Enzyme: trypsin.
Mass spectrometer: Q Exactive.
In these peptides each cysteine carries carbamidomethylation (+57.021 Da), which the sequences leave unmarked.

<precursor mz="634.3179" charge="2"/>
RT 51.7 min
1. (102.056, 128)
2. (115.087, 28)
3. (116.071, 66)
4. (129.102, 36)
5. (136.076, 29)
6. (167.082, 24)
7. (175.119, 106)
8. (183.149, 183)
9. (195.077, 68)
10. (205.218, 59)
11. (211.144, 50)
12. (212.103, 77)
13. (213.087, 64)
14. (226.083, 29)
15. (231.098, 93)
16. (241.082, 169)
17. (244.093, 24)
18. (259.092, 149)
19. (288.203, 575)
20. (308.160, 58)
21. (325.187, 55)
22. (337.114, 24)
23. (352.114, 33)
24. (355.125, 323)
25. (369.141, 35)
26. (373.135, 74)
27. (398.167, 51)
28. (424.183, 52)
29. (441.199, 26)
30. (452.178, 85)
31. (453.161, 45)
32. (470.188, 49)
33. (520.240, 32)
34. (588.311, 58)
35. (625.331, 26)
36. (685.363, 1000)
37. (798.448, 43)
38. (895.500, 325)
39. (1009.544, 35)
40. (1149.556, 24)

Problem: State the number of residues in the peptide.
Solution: Residues: 12.

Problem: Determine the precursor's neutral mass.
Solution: A neutral mass of 1266.621 Da follows from (m/z − 1.00728) × 2.

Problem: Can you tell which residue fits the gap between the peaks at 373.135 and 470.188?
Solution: That is a gap of 97.053, so it matches proline (P) (residue mass 97.053).

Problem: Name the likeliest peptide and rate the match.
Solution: EENPLPGAGDIR
Estimated confidence: confident
Lower-ranked matches: none

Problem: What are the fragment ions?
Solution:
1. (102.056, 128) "a1"
2. (115.087, 28) "unassigned"
3. (116.071, 66) "unassigned"
4. (129.102, 36) "unassigned"
5. (136.076, 29) "unassigned"
6. (167.082, 24) "unassigned"
7. (175.119, 106) "y1"
8. (183.149, 183) "internal PL-CO"
9. (195.077, 68) "unassigned"
10. (205.218, 59) "unassigned"
11. (211.144, 50) "internal PL"
12. (212.103, 77) "internal NP"
13. (213.087, 64) "unassigned"
14. (226.083, 29) "internal EN-H2O"
15. (231.098, 93) "a2"
16. (241.082, 169) "b2-H2O"
17. (244.093, 24) "internal EN"
18. (259.092, 149) "b2"
19. (288.203, 575) "y2"
20. (308.160, 58) "unassigned"
21. (325.187, 55) "internal NPL"
22. (337.114, 24) "unassigned"
23. (352.114, 33) "unassigned"
24. (355.125, 323) "b3-H2O"
25. (369.141, 35) "unassigned"
26. (373.135, 74) "b3"
27. (398.167, 51) "internal PGAGD"
28. (424.183, 52) "unassigned"
29. (441.199, 26) "unassigned"
30. (452.178, 85) "b4-H2O"
31. (453.161, 45) "b4-NH3"
32. (470.188, 49) "b4"
33. (520.240, 32) "unassigned"
34. (588.311, 58) "y6"
35. (625.331, 26) "unassigned"
36. (685.363, 1000) "y7"
37. (798.448, 43) "y8"
38. (895.500, 325) "y9"
39. (1009.544, 35) "y10"
40. (1149.556, 24) "unassigned"

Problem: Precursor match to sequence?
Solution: m/z (calc) = 634.3175; error = +0.6 ppm.

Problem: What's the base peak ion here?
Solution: m/z 685.363 = y7; the last 7 residues (PGAGDIR), charge 1+.